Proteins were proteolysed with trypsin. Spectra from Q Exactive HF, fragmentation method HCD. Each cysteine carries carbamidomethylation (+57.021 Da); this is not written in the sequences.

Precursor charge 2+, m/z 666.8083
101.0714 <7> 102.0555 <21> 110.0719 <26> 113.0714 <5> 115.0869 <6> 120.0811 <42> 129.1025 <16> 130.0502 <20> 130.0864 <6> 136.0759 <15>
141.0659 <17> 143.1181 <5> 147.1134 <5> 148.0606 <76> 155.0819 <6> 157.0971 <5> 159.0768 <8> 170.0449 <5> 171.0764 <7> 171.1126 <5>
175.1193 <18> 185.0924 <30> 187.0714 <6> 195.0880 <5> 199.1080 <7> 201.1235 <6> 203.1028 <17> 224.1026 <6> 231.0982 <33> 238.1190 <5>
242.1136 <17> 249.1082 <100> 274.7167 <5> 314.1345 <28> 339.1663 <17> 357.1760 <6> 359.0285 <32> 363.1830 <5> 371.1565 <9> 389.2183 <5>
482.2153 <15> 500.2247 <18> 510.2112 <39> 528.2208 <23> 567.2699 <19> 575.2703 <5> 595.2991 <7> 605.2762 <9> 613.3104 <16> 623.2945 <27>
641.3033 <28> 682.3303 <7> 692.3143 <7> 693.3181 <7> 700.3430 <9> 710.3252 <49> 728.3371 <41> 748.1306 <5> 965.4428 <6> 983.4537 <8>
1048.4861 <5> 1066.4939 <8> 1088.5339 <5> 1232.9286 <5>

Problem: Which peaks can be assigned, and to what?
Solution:
* 148.0606 = y1 +E
* 249.1082 = y2 +T
* 605.2762 = y6
* 692.3143 = y7 +S
* 187.0714 = b2 +EG
* 528.2208 = b5 +FGH
* 641.3033 = b6 +L
* 728.3371 = b7 +S
* 983.4537 = b10 +PTG
* 130.0502 = y1-H2O
* 231.0982 = y2-H2O
* 510.2112 = b5-H2O
* 623.2945 = b6-H2O
* 710.3252 = b7-H2O
* 965.4428 = b10-H2O
* 1066.4939 = b11-H2O
* 102.0555 = a1
* 159.0768 = a2
* 500.2247 = a5
* 613.3104 = a6
* 700.3430 = a7
* 157.0971 = internal-SP-CO
* 171.1126 = internal-PT-CO
* 185.0924 = internal-SP
* 195.0880 = internal-GH
* 199.1080 = internal-PT
* 201.1235 = internal-LS
* 203.1028 = internal-TT
* 357.1760 = internal-PTGT
* 110.0719 = imm. H
* 120.0811 = imm. F

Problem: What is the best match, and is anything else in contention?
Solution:
- EGFGHLSPTGTTE (99%)

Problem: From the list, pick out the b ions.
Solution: b2, b5, b6, b7 and b10.

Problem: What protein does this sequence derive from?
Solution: Fibrinogen gamma chain (FGG, P02679), residues 239 to 251.

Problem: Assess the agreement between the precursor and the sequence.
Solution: By calculation the m/z is 666.8070, which means an error of +2.0 ppm.